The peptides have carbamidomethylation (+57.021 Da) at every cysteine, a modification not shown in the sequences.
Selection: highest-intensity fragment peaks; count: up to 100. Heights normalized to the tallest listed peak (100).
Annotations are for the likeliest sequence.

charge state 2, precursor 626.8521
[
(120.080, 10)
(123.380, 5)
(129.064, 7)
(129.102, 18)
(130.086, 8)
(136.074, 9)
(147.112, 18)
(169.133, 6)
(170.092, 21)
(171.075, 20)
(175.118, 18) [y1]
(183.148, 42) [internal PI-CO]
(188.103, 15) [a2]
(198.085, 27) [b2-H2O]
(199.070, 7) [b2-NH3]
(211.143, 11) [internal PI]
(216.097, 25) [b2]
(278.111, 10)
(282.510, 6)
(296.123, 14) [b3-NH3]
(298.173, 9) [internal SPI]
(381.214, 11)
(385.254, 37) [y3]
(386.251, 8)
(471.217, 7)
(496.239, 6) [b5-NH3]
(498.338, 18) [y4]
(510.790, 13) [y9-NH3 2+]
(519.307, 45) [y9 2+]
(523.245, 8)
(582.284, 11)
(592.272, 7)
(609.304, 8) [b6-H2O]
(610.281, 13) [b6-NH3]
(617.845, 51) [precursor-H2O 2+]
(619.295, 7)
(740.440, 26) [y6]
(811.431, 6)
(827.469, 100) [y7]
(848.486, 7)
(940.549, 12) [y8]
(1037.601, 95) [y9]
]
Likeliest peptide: QSPISNQLPLR (99%)
Modifications: none; Elemental formula: C54H93N17O17; Mass error: -3.1 ppm; Bonds covered: 7 of 10; Residues whose order the peaks leave open: Q1-S2, N6-Q7, P9-L10

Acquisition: Protease for the digest: trypsin. Mass spectrometer Orbitrap Exploris 480, fragmentation HCD.